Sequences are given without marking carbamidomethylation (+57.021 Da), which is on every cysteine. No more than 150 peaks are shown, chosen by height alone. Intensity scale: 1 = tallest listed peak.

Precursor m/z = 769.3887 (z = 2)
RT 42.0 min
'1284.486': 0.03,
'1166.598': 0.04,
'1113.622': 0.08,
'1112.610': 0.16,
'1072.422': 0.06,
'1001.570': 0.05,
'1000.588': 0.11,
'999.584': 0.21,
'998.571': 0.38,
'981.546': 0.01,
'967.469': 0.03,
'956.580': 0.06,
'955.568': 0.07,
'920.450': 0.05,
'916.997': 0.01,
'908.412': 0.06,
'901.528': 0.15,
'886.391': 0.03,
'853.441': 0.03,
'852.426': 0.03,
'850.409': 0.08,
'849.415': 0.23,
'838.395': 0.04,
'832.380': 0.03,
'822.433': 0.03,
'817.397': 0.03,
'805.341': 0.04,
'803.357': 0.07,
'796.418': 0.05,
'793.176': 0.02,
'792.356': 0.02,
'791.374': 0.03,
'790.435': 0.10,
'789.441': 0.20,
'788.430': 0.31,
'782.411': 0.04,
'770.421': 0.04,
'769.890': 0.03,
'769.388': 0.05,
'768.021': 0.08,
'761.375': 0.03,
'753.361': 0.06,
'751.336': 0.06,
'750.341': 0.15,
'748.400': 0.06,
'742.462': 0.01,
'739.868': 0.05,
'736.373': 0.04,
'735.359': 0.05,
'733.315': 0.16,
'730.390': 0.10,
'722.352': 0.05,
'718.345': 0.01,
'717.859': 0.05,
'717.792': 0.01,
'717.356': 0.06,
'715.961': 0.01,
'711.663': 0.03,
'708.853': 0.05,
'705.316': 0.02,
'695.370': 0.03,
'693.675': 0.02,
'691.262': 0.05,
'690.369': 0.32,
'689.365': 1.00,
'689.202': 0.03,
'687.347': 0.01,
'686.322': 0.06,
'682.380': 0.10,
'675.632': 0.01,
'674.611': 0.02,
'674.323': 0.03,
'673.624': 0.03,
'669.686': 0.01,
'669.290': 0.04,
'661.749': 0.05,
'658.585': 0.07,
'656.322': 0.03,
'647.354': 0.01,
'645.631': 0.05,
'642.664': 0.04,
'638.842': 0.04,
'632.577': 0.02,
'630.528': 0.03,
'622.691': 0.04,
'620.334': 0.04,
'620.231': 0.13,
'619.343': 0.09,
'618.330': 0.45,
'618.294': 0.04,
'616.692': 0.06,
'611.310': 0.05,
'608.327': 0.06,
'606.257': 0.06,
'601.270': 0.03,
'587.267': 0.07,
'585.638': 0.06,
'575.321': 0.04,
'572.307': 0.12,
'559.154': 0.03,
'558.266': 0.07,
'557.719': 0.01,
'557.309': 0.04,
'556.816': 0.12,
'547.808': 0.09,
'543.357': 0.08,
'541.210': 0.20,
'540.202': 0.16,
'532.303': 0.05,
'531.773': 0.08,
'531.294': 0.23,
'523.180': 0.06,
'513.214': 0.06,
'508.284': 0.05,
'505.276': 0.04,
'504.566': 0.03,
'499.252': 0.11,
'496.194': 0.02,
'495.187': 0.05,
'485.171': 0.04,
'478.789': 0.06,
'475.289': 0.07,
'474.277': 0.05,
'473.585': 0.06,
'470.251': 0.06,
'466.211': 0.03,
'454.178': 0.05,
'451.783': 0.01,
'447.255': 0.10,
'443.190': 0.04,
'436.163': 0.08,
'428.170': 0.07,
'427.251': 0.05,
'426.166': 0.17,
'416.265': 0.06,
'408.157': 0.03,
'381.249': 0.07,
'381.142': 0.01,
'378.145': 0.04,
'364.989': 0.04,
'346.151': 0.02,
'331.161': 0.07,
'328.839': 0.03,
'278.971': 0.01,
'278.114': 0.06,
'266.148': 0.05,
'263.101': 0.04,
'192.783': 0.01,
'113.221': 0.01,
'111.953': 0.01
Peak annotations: [(263.10, "b2"), (278.11, "int YN"), (381.25, "int PLVA"), (408.16, "b3-H2O"), (426.17, "b3"), (474.28, "y3"), (523.18, "b4-NH3"), (531.29, "y4"), (540.20, "b4"), (547.81, "y10-H2O 2+"), (556.82, "y10 2+"), (618.33, "y5"), (620.23, "b5-NH3"), (689.37, "y6"), (690.37, "y6 isotope"), (722.35, "a6"), (733.32, "b6-NH3"), (750.34, "b6"), (769.39, "precursor 2+"), (769.89, "precursor 2+ isotope"), (788.43, "y7"), (832.38, "b7-NH3"), (849.42, "b7"), (901.53, "y8"), (920.45, "b8"), (981.55, "y9-NH3"), (998.57, "y9"), (1112.61, "y10"), (1113.62, "y10 isotope")]
Best match: DFYNPLVASGQK(carb)R (90%)
Molecular formula: C68H104N20O21
Monoisotopic mass: 1536.7685 Da
Mass error: -3.7 ppm
Explained intensity: 45%
Bonds covered: 9 of 12
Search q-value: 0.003
From protein: Claudin-4 (CLDN4, Q6BBL6)
Residues: 146-158
Order not shown by the fragments: D1-F2, Q11-R13

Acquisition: Enzyme used for proteolysis: trypsin. The mass spectrometer used for acquisition was maXis.